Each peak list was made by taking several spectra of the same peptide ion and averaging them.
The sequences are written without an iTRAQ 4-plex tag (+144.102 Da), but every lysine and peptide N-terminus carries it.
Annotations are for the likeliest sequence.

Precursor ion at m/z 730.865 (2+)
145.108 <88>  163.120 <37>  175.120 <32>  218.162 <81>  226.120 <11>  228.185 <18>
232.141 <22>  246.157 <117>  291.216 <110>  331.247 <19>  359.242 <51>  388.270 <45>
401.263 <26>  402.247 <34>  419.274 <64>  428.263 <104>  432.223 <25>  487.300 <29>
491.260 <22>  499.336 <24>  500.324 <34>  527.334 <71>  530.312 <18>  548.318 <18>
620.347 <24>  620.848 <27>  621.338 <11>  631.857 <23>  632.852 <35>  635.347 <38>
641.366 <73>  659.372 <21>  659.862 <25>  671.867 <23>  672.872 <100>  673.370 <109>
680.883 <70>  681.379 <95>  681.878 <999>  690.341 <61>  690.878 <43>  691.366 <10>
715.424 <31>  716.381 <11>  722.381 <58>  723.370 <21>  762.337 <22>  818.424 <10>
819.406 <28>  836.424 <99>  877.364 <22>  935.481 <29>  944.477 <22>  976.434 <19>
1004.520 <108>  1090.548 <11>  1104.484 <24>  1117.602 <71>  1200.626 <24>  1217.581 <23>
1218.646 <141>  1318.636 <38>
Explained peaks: 291.216 (y1), 419.274 (y2), 548.318 (y3), 635.347 (y4), 722.381 (y5), 836.424 (y6), 246.157 (b1), 359.242 (b2), 401.263 (y2-H2O), 402.247 (y2-NH3), 530.312 (y3-H2O), 819.406 (y6-NH3), 1004.520 (y8-H3PO4), 1117.602 (y9-H3PO4), 428.263 (b3-H3PO4), 527.334 (b4-H3PO4), 944.477 (b8-H3PO4), 218.162 (a1), 331.247 (a2), 681.878 (precursor-H3PO4^2), 145.108 (whole tag)
Suggested sequence: TLS(+79.97)VNSSEQK (almost certain)
Mods: phosphorylation on S3 | Formula: C52[13C]6H102N15[15N]2O24P | Monoisotopic mass: 1459.7163 Da | Share of listed intensity explained: 60% | Source protein: Differentially expressed in FDCP 6 (Def6, Q8C2K1) | Location: 595-604 | Species: Mus musculus | Stretches of unproven order: S3-V4

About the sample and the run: The sample originates from Mus musculus. The experiment used HCD for fragmentation.